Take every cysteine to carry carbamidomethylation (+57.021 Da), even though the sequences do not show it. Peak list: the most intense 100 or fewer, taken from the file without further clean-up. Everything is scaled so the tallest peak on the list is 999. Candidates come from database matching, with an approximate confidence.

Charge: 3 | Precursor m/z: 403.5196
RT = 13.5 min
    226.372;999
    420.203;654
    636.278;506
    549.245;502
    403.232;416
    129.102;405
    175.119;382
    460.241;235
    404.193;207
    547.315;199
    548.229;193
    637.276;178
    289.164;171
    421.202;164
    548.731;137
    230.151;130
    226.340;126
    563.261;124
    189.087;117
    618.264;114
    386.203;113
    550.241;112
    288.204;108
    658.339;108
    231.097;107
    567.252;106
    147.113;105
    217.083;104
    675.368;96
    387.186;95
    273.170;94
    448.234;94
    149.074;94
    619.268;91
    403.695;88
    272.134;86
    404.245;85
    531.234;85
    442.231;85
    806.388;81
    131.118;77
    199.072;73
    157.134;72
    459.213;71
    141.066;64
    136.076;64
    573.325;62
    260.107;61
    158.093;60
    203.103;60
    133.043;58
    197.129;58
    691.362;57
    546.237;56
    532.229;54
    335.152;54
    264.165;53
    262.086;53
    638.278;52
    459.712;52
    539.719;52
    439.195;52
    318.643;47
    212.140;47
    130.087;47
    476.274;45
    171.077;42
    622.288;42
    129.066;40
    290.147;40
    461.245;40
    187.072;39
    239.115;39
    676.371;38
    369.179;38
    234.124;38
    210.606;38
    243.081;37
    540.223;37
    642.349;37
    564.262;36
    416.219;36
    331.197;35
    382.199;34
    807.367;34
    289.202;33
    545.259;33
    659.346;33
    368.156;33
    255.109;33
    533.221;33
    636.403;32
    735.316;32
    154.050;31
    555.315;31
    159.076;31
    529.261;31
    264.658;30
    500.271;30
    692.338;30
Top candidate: LCEDKDLCR, 90%
Modifications: only the fixed ones
Formula: C47H81N15O18S2
Error: +3.7 ppm
Bond coverage: 7 of 8
From protein: Cyclin-Y-like protein 1 (CCNYL1, Q8N7R7)
Species: Homo sapiens
Residues whose order the peaks leave open: C2-E3
What each peak is:
133.04	immonium C(cam)
158.09	y1-17
175.12	y1
335.15	y2
448.23	y3
459.21	y7-18^2
459.71	y7-18^2 iso1
539.72	y8-17^2
540.22	y8-17^2 iso1
545.26	y4-18
546.24	y4-17
548.23	y8^2
548.73	y8^2 iso1
563.26	y4
564.26	y4 iso1
691.36	y5
806.39	y6
Probably mixed in: TKTEISEMNR, charge 3, m/z 403.54; its peaks: b2 230.15, y2 289.16, b3 331.20, y3 420.20, b4 460.24, y4 549.25, b5 573.33, y5 636.28

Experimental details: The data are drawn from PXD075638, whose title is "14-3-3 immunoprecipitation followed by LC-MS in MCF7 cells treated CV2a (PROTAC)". The sample was taken from Homo sapiens. Pan-14-3-3 antibody immunoprecipitation from 1 mg lysate on protein A/G magnetic beads, on-bead trypsin digestion, C18 desalting; nanoLC C18 50 cm, 68 min gradient, Orbitrap Exploris 480, DDA HCD positive mode. The sample: strain: MCF7; material: cells; extract: pan-14-3-3 immunoprecipitation. Proteolysis was carried out with trypsin. Fragment spectra were generated by HCD and measured on Orbitrap Exploris 480.